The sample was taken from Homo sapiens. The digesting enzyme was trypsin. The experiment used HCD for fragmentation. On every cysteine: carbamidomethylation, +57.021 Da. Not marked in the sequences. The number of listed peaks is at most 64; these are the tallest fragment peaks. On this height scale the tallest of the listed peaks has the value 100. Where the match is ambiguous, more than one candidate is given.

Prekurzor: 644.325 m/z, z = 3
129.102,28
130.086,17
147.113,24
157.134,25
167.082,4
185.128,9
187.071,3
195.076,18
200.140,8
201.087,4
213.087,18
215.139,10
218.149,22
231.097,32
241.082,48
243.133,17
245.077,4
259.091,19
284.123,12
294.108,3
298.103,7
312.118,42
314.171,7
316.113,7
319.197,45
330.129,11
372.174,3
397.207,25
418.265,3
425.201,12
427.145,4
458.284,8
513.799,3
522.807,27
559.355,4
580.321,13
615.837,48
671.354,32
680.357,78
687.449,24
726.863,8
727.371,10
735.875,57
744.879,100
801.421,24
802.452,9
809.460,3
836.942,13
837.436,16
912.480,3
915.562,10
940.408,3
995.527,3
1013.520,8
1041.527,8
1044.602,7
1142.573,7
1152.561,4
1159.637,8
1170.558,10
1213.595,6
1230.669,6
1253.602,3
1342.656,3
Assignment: EEALEEADELDRLVTAK (confident)
Elemental formula: C81H135N21O33
Calculated monoisotopic mass: 1929.9531 Da
Matched intensity: 82%
Bond coverage: 13 of 16
Measured neutral mass: 1929.953 Da
Order not fixed by the main ion series: L10-D11, R12-L13
Peaks accounted for: 744.879 (y(13)++), 680.357 (y(12)++), 735.875 (y(13)-H2O++), 615.837 (y(11)++), 241.082 (b(2)-H2O+), 319.197 (y(3)+), 312.118 (b(3)-H2O+), 231.097 (a(2)+), 671.354 (y(12)-H2O++), 129.102 (y(1)-H2O+), 522.807 (y(9)++), 157.134 (AL-CO internal), 687.449 (y(6)+), 147.113 (y(1)+), 801.421 (y(14)++), 218.149 (y(2)+), 259.091 (b(2)+), 130.086 (y(1)-NH3+), 243.133 (LE internal), 580.321 (y(10)++), 836.942 (y(15)++), 425.201 (b(4)-H2O+), 330.129 (b(3)+), 915.562 (y(8)+), 215.139 (LE-CO internal), 185.128 (AL internal), 1159.637 (y(10)+), 200.140 (y(2)-H2O+), 458.284 (y(8)++), 1044.602 (y(9)+), 314.171 (EAL internal), 316.113 (EAD internal), 298.103 (EAD-H2O internal), 1230.669 (y(11)+), 245.077 (DE internal), 201.087 (EA internal), 418.265 (y(4)+), 513.799 (y(9)-H2O++), 187.071 (AD internal), 372.174 (LEE internal)